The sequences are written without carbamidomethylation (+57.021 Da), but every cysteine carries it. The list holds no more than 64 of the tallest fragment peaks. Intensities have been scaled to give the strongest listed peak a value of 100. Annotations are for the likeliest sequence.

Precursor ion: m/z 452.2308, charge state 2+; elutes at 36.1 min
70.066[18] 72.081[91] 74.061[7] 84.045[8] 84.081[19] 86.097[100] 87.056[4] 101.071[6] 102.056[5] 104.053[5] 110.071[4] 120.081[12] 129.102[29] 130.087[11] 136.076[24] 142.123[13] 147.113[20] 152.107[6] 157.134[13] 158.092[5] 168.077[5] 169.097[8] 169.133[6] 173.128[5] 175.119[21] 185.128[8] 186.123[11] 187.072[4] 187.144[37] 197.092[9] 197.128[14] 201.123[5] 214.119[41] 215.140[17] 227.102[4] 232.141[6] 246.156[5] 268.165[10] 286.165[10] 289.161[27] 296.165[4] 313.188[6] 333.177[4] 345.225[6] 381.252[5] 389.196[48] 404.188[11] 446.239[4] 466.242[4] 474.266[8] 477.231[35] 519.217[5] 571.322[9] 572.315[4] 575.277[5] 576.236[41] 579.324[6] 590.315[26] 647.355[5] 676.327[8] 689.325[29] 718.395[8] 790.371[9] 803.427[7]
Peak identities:
74.061 immonium T
86.097 immonium L/I
87.056 immonium N
158.092 y1-NH3
175.119 y1
187.144 a2
197.128 b2-H2O
215.140 b2
289.161 y2
404.188 y3
519.217 y4
576.236 y5
689.325 y6
790.371 y7
What it could be: {"LTLGDDNR": "99%"}
Molecular formula: C36H62N12O15 | Calculated mass: 902.4458 Da | Mass error: +1.4 ppm | Share of listed intensity explained: 34% | Backbone bonds with an ion: 7 of 7 | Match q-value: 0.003 | Organism: Segatella baroniae | Neutral mass: 902.447 Da

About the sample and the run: Sample source (organism): Segatella baroniae B14. Protein extraction, SDS-PAGE, in-gel tryptic digest, STAGE tips; nano-LC (C18, 110 min gradient) on Q Exactive HF-X, label-free quantification with MaxQuant. The sample: strain: B14; material: cells; medium: M2-B. The protein sample was treated with trypsin for digestion. Fragmentation was carried out by HCD.